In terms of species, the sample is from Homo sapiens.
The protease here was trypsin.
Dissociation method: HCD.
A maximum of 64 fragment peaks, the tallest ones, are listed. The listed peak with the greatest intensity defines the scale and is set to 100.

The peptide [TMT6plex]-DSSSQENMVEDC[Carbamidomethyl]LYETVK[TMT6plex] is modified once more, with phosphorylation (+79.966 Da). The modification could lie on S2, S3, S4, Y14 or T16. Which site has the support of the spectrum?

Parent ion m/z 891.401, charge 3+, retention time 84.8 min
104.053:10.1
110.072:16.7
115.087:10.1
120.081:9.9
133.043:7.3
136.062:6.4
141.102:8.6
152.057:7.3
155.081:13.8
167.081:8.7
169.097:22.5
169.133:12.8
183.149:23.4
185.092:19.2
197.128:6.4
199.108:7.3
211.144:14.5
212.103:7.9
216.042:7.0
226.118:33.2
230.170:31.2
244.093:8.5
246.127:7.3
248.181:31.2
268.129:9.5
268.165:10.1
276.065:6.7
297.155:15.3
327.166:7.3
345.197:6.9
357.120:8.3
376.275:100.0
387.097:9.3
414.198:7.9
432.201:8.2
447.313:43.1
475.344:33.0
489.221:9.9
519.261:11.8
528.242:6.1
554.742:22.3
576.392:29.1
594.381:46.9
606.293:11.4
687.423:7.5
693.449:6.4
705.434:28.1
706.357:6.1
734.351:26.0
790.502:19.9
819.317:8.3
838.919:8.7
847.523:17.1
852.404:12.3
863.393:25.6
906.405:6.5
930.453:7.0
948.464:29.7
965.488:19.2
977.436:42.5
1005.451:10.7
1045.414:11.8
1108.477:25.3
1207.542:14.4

It is Y14, and not T16, that fits y3+ at 576.392 and y4+ at 705.434. b6+ at 863.393, y5+ at 948.464 and b7+ at 977.436 will fit Y14 but will not fit S4. Looking at b6+ at 863.393, y5+ at 948.464 and b7+ at 977.436, the match is with Y14, not with S3. Site = Y14; peptide = [TMT6plex]-DSSSQENMVEDC[Carbamidomethyl]LY[Phospho]ETVK[TMT6plex].

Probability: 99%
Identified fragments: 104.053 M immonium | 133.043 C(cam) immonium | 216.042 Y(ph) immonium | 230.170 intact tag | 345.197 b1+ | 376.275 y1+ | 475.344 y2+ | 519.261 b3+ | 576.392 y3+ | 606.293 b4+ | 687.423 y4-H2O+ | 705.434 y4+ | 706.357 a5+ | 734.351 b5+ | 863.393 b6+ | 930.453 y5-H2O+ | 948.464 y5+ | 977.436 b7+ | 1108.477 b8+ | 1207.542 b9+